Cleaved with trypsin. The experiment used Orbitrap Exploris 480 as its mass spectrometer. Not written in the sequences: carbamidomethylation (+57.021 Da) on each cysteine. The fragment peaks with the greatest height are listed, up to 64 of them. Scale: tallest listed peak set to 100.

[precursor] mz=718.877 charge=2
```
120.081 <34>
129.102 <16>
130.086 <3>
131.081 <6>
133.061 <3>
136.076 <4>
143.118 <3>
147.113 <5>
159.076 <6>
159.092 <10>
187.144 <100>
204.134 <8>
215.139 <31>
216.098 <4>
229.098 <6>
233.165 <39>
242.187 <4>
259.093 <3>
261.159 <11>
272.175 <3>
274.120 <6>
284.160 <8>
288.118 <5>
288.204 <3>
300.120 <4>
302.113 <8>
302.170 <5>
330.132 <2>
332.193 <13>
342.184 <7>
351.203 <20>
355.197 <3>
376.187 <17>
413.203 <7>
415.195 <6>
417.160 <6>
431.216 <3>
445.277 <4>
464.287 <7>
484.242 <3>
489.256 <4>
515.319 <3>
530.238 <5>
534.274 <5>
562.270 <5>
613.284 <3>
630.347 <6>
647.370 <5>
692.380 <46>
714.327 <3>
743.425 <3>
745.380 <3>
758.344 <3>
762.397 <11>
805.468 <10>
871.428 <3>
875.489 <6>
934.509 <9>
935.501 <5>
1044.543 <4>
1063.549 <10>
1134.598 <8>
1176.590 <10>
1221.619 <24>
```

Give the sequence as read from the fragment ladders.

The precursor appears at m/z 718.877 with charge 2+; its neutral mass is 1435.739 Da.

We read the y series from the C-terminus, starting from water plus a proton (19.018):
y1 133.061: +114.043 = N
y3 332.193: +199.132 = a mass that would fit A + K
y4 445.277: +113.084 = L/I
y6 647.370: +202.093 = a mass that would fit A + M, or T + T
y7 762.397: +115.027 = D
y8 875.489: +113.092 = L/I
y10 1176.590: +301.101 = a mass that would fit D + W
Going from the last y ion to the whole peptide (MH+): 260.16 = a mass that would fit F + L/I

b ladder, starting at 1.007 for a proton, read from the N-terminus:
b2 261.159: +260.152 = a mass that would fit F + L/I
b3 376.187: +115.028 = D
b4 562.270: +186.083 = W

From these steps alone: <gap 260.152>DWLD<gap 202.093>L<gap 199.132>N. I and L are not distinguished.

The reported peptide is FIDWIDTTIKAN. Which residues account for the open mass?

260.152 Da is FI, whose residues add up to 260.152.
202.093 Da is TT, whose residues add up to 202.095.
199.132 Da is KA, whose residues add up to 199.132.
Its calculated mass is 1435.735 Da, and the precursor gives 1435.739.

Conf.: 0.99
Peak labels: Imm-F = 120.081, y(1) = 133.061, Imm-W = 159.092, a(2) = 233.165, b(2) = 261.159, y(3) = 332.193, b(3) = 376.187, IDW internal = 415.195, IDTT internal = 431.216, y(4) = 445.277, a(4) = 534.274, b(4) = 562.270, y(6)-NH3 = 630.347, y(6) = 647.370, y(7)-NH3 = 745.380, y(7) = 762.397, y(8) = 875.489, y(9)-NH3 = 1044.543, y(10) = 1176.590